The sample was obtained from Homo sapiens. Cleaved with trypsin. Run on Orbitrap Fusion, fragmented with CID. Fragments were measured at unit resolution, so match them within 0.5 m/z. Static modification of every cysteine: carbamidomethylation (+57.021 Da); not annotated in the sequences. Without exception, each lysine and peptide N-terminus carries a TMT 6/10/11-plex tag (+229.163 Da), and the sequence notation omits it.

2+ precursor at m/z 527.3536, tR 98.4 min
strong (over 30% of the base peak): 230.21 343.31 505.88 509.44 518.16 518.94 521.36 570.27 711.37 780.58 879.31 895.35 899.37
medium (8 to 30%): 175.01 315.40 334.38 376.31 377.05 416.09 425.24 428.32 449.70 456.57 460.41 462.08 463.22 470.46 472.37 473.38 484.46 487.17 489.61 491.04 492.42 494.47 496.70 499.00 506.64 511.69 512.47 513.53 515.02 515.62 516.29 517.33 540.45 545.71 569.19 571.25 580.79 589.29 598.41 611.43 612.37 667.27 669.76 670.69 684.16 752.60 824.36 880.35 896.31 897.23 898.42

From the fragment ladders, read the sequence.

Precursor record: m/z 527.3536 | charge 2+ | neutral mass 1052.693 Da.

The y ions, taken from the C-terminus, build up from water plus a proton (19.018):
y1 175.01: +155.99 = R
y? 598.41: +423.40 = a stretch of undetermined residues
y? 711.37: +112.96 = L/I
Delta (MH+ - last y): 342.33 = L/I with the terminal +229.16

b ladder, starting at 1.007 for a proton, read from the N-terminus:
b1 343.31: +342.30 = L/I with the terminal +229.16
b3 570.27: +226.96 = a mass that would fit A + R, or L/I + N, or Q + V
b4 667.27: +97.00 = P
b5 780.58: +113.31 = L/I
b6 879.31: +98.73 = V
Gap from the last b ion to MH+ - H2O: 156.38 = R

b 570.27 plus y 598.41 differs from the neutral mass plus two protons by 113.97 = N

The match is the peptide LLNPLVR. Its calculated mass is 1052.691 Da. The mass differences alone cannot distinguish L from I.

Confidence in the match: secure, 98%
Peak identities: 175.01 [y1], 343.31 [b1], 428.32 [a2], 518.16 [p-H2O^2], 570.27 [b3], 571.25 [b3 13C], 598.41 [y5], 667.27 [b4], 711.37 [y6], 780.58 [b5], 879.31 [b6], 880.35 [b6 13C]